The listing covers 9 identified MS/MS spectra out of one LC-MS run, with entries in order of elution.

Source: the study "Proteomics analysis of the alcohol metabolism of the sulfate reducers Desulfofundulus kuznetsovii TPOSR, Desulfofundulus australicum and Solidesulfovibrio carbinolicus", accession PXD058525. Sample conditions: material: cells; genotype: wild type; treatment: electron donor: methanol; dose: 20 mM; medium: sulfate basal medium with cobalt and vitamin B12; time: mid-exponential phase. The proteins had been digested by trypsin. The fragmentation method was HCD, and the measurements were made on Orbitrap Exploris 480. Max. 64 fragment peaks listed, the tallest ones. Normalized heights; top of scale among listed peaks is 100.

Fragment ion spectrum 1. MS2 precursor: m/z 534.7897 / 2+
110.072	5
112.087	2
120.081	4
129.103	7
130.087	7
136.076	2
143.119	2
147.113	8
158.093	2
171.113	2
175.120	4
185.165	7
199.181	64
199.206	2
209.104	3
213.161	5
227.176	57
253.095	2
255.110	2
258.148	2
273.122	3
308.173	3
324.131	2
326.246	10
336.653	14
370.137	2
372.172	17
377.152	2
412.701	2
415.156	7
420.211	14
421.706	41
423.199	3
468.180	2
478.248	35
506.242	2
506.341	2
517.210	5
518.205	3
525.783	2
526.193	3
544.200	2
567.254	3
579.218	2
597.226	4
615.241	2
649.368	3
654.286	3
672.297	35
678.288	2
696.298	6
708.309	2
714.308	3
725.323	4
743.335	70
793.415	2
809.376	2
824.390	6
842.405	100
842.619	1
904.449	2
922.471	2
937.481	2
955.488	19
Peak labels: {"147.113": "y1", "420.211": "y4", "672.297": "y6", "336.653": "y6++", "743.335": "y7", "372.172": "y7++", "842.405": "y8", "421.706": "y8++", "955.488": "y9", "478.248": "y9++", "227.176": "b2", "326.246": "b3", "649.368": "b6", "922.471": "b9", "129.103": "y1-H2O", "130.087": "y1-NH3", "258.148": "y2-H2O", "654.286": "y6-H2O", "725.323": "y7-H2O", "824.390": "y8-H2O", "412.701": "y8-H2O++", "937.481": "y9-H2O", "904.449": "b9-H2O", "199.181": "a2", "525.783": "precursor-H2O++", "143.119": "internal-VA-CO", "171.113": "internal-VA", "185.165": "internal-LV-CO", "209.104": "internal-AH", "213.161": "internal-LV", "253.095": "internal-HD", "308.173": "internal-VAH", "324.131": "internal-AHD", "423.199": "internal-VAHD", "110.072": "imm(H)"}
Sequence: ILVAHDGSEK
Reliability: very high
Lower-ranked matches: none in contention
PTMs: none

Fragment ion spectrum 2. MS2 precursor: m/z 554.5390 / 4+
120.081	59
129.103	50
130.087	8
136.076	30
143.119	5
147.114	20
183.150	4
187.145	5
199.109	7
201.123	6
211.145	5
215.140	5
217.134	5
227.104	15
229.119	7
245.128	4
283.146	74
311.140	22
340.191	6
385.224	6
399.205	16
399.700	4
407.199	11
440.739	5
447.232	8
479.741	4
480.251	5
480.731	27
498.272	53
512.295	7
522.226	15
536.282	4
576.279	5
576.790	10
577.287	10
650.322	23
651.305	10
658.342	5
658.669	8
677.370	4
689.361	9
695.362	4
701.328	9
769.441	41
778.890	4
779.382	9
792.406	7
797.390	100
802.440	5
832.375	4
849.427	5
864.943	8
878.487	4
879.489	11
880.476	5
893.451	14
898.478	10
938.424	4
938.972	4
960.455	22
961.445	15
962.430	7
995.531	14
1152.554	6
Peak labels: {"1152.554": "y10", "576.790": "y10++", "650.322": "y11++", "797.390": "y13++", "129.103": "b2++", "769.441": "b7", "385.224": "b7++", "399.205": "internal-PPGF", "120.081": "imm(F)", "577.287": "y10++ iso1"}
Sequence: KKNPPGFFFSEGFPVSHHR
Reliability: high
Lower-ranked matches: none in contention
PTMs: none
Looks chimeric with: FYFKDMEK, charge 2, m/z 554.27; its peaks: y1 147.114, b2 311.140, y3 407.199, y4 522.226, b6 832.375, y7 960.455

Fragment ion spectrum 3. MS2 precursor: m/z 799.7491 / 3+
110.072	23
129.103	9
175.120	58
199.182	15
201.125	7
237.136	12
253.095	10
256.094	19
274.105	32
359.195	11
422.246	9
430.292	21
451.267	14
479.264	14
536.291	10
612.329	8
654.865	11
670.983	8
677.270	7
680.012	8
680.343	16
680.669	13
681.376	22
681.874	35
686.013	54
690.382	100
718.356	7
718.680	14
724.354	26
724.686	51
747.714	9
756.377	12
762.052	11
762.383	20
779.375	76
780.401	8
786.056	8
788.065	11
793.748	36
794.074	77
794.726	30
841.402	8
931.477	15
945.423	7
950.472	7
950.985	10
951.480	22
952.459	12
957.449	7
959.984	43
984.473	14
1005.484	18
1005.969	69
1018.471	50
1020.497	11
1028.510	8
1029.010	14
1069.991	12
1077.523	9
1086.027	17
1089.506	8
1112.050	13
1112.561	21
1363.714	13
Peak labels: {"175.120": "y1", "430.292": "y3", "422.246": "y7++", "654.865": "y11++", "690.382": "y12++", "931.477": "y16++", "959.984": "y17++", "1028.510": "y18++", "686.013": "y18+++", "1086.027": "y19++", "724.354": "y19+++", "762.052": "y20+++", "479.264": "b4", "536.291": "b5", "756.377": "b7", "1018.471": "b9", "1089.506": "b10", "984.473": "b18++", "1112.050": "b20++", "681.376": "y12-H2O++", "681.874": "y12-NH3++", "950.985": "y17-H2O++", "951.480": "y17-NH3++", "1077.523": "y19-NH3++", "199.182": "a2", "451.267": "a4", "793.748": "precursor-H2O+++", "794.074": "precursor-NH3+++", "253.095": "internal-DH", "110.072": "imm(H)", "724.686": "y19+++ iso1", "762.383": "y20+++ iso1", "1029.010": "y18++ iso1", "1112.561": "b20++ iso1"}
Sequence: ILDHGGYFDAPPRDLANDVRR
Reliability: very high
Lower-ranked matches: none in contention
PTMs: none

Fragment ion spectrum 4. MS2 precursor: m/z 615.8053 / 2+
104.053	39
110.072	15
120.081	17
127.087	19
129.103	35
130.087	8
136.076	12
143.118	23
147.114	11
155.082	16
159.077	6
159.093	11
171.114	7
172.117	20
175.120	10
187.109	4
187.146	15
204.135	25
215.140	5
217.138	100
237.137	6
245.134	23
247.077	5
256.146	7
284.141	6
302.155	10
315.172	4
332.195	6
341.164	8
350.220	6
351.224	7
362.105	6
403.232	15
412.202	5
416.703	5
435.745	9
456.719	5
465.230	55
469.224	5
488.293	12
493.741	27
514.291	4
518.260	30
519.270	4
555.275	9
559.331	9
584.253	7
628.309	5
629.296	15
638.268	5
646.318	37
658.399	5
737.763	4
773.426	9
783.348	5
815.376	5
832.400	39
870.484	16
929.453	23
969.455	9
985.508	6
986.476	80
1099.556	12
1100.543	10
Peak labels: {"147.114": "y1", "204.135": "y2", "332.195": "y3", "403.232": "y4", "518.260": "y5", "646.318": "y6", "832.400": "y7", "416.703": "y7++", "929.453": "y8", "465.230": "y8++", "986.476": "y9", "493.741": "y9++", "1099.556": "y10", "245.134": "b2", "302.155": "b3", "129.103": "y1-H2O", "130.087": "y1-NH3", "187.109": "y2-NH3", "315.172": "y3-NH3", "628.309": "y6-H2O", "629.296": "y6-NH3", "815.376": "y7-NH3", "456.719": "y8-NH3++", "969.455": "y9-NH3", "284.141": "b3-H2O", "217.138": "a2", "127.087": "internal-GP-CO", "143.118": "internal-LG-CO", "155.082": "internal-GP", "171.114": "internal-LG", "341.164": "internal-GPW", "412.202": "internal-PWQ", "469.224": "internal-GPWQ", "104.053": "imm(M)", "159.093": "imm(W)"}
Sequence: MLGPWQDAQGK
Reliability: very high
Lower-ranked matches: none in contention
PTMs: none

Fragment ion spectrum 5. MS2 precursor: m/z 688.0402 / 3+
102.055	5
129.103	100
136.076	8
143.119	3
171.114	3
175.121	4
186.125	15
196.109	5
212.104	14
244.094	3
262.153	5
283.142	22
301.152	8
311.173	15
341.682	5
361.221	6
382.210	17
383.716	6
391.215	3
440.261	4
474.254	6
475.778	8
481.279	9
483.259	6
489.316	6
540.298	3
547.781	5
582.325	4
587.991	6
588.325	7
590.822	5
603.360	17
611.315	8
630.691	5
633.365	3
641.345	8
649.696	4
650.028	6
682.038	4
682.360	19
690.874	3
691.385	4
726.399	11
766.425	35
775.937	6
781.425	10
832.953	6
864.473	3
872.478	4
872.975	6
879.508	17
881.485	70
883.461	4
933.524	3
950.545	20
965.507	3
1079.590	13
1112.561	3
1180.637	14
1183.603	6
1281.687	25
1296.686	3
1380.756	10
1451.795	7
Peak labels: {"175.121": "y1", "262.153": "y2", "361.221": "y3", "489.316": "y4", "603.360": "y5", "766.425": "y6", "383.716": "y6++", "879.508": "y7", "440.261": "y7++", "950.545": "y8", "475.778": "y8++", "1079.590": "y9", "540.298": "y9++", "1180.637": "y10", "590.822": "y10++", "1281.687": "y11", "641.345": "y11++", "1380.756": "y12", "690.874": "y12++", "1451.795": "y13", "726.399": "y13++", "775.937": "y14++", "832.953": "y15++", "881.485": "y16++", "587.991": "y16+++", "630.691": "y17+++", "649.696": "y18+++", "301.152": "b3", "611.315": "b6", "682.360": "b7", "341.682": "b7++", "781.425": "b8", "391.215": "b8++", "1112.561": "b11", "1183.603": "b12", "1296.686": "b13", "933.524": "y8-NH3", "872.478": "y16-H2O++", "872.975": "y16-NH3++", "283.142": "b3-H2O", "382.210": "b8-H2O++", "965.507": "b10-H2O", "483.259": "b10-H2O++", "547.781": "b11-H2O++", "682.038": "precursor-H2O+++", "143.119": "internal-VA-CO", "171.114": "internal-VA", "186.125": "internal-GK", "212.104": "internal-PN", "311.173": "internal-PNV", "481.279": "internal-PNVAV", "582.325": "internal-PNVAVT", "102.055": "imm(E)", "136.076": "imm(Y)", "588.325": "y16+++ iso1", "650.028": "y18+++ iso1"}
Sequence: DGKPNVAVTTEALYNKVSR
Reliability: very high
Lower-ranked matches: none in contention
PTMs: none

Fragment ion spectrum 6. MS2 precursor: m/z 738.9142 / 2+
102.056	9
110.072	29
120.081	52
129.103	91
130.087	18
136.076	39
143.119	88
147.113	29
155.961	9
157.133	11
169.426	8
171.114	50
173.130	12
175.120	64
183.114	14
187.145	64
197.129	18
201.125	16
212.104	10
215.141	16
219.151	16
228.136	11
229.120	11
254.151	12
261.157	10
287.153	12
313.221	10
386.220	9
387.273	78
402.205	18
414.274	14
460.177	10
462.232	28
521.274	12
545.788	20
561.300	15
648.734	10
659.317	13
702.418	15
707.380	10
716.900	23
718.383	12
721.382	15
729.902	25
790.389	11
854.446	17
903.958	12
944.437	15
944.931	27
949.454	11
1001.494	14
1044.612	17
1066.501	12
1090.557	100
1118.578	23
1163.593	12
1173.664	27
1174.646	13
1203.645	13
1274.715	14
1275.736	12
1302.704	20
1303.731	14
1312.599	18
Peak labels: {"175.120": "y1", "387.273": "y3", "702.418": "y6", "1044.612": "y9", "1173.664": "y10", "1090.557": "b9", "545.788": "b9++", "1203.645": "b10", "1302.704": "b11", "287.153": "b2-NH3", "1274.715": "a11", "729.902": "precursor-H2O++", "102.056": "imm(E)", "120.081": "imm(F)"}
Sequence: FRETLQSLDIVR
Reliability: very high
Lower-ranked matches: none in contention
PTMs: none

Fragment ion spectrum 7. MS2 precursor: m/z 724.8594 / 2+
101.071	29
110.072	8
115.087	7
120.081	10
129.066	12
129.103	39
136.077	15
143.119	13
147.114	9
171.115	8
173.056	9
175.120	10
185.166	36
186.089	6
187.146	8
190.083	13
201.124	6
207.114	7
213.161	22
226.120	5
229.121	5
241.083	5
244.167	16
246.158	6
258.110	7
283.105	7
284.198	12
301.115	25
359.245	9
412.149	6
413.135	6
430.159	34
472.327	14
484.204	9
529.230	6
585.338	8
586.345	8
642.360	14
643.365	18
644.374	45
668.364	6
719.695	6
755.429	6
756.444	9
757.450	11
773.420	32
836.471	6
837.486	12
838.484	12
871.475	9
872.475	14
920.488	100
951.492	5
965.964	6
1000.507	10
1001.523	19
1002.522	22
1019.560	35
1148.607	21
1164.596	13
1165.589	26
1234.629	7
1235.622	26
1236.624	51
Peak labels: {"175.120": "y1", "246.158": "y2", "359.245": "y3", "472.327": "y4", "644.374": "y6", "773.420": "y7", "920.488": "y8", "1019.560": "y9", "1148.607": "y10", "173.056": "b2", "301.115": "b3", "430.159": "b4", "529.230": "b5", "1002.522": "y9-NH3", "283.105": "b3-H2O", "412.149": "b4-H2O", "413.135": "b4-NH3", "186.089": "internal-GQ", "201.124": "internal-EV-CO", "229.121": "internal-EV", "258.110": "internal-QE", "101.071": "imm(Q)", "120.081": "imm(F)"}
Sequence: DGQEVFEGDIIAR
Reliability: very high
Lower-ranked matches: none in contention
PTMs: none

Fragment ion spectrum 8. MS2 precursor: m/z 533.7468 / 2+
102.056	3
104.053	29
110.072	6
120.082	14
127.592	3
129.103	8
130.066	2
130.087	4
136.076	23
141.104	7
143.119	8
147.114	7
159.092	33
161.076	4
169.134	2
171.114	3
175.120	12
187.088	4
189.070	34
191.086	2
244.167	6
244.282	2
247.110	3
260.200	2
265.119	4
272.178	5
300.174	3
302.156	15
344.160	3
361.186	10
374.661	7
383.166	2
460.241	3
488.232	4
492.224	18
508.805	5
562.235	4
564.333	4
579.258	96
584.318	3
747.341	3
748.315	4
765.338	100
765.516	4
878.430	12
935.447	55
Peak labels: {"175.120": "y1", "361.186": "y3", "492.224": "y4", "579.258": "y5", "765.338": "y6", "383.166": "y6++", "878.430": "y7", "935.447": "y8", "189.070": "b2", "302.156": "b3", "488.232": "b4", "344.160": "y3-NH3", "562.235": "y5-NH3", "748.315": "y6-NH3", "374.661": "y6-NH3++", "161.076": "a2", "460.241": "a4", "143.119": "internal-GL-CO", "171.114": "internal-GL", "272.178": "internal-LW-CO", "300.174": "internal-LW", "102.056": "imm(E)", "104.053": "imm(M)", "159.092": "imm(W)"}
Sequence: MGLWSMGER
Reliability: very high
Lower-ranked matches: none in contention
PTMs: none

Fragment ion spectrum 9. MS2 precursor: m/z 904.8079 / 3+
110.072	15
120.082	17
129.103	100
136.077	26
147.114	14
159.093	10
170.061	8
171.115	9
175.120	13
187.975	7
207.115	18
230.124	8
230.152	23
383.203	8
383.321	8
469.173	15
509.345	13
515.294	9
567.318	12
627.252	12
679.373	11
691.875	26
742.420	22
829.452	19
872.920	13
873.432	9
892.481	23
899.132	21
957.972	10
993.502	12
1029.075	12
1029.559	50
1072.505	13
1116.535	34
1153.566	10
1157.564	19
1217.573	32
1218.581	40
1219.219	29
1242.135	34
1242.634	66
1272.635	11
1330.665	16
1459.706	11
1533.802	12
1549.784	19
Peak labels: {"175.120": "y1", "742.420": "y7", "829.452": "y8", "1116.535": "y11", "1217.573": "y12", "1330.665": "y13", "1459.706": "y14", "1242.135": "y23++", "230.152": "b2", "691.875": "b12++", "899.132": "precursor-NH3+++", "110.072": "imm(H)", "120.082": "imm(F)", "1218.581": "y12 iso1", "1242.634": "y23++ iso1"}
Sequence: TKGLDVLLEHFELTGDDSPSGNVIR
Reliability: high
Lower-ranked matches: none in contention
PTMs: none